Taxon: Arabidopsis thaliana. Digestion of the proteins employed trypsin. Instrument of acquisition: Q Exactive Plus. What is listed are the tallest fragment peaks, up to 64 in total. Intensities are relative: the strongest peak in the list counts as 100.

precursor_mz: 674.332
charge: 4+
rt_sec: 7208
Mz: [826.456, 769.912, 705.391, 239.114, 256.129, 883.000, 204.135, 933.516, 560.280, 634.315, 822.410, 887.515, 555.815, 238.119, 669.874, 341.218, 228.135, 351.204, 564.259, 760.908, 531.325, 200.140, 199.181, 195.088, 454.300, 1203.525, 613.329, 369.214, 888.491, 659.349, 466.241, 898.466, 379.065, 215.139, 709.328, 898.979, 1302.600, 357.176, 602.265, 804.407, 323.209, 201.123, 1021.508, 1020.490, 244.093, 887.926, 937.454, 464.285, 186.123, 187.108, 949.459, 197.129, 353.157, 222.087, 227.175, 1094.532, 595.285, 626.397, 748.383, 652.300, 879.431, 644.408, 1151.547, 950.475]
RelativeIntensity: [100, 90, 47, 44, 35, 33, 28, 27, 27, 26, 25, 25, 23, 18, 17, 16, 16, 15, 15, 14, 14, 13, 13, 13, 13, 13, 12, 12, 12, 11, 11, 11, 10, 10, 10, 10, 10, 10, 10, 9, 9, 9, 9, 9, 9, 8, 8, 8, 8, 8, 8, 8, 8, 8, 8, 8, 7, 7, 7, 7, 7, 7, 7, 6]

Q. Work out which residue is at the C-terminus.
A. K = lysine.

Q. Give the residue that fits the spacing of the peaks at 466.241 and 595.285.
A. The gap comes to 129.044. The residue that fits is glutamate (E), residue mass 129.043.

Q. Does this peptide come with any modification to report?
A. Modifications to report: none.

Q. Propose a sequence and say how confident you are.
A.
  THNLENLVDDLKVSVDNSHGSTDGK [0.99]

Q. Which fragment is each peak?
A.
ion	m/z
y2-H2O	186.123
y2-NH3	187.108
y2	204.135
b2	239.114
b3	353.157
internal NLE	357.176
b4	466.241
y6	564.259
b5	595.285
y12++	602.265
b6	709.328
b7-H2O	804.407
b7	822.410
b20++	1094.532
b10	1151.547
y12	1203.525
y13	1302.600

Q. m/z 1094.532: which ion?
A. At m/z 1094.532: b20++, corresponding to the first 20 residues (THNLENLVDDLKVSVDNSHG), charge 2+.

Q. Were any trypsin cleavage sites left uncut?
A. The sequence shows 1: after K12.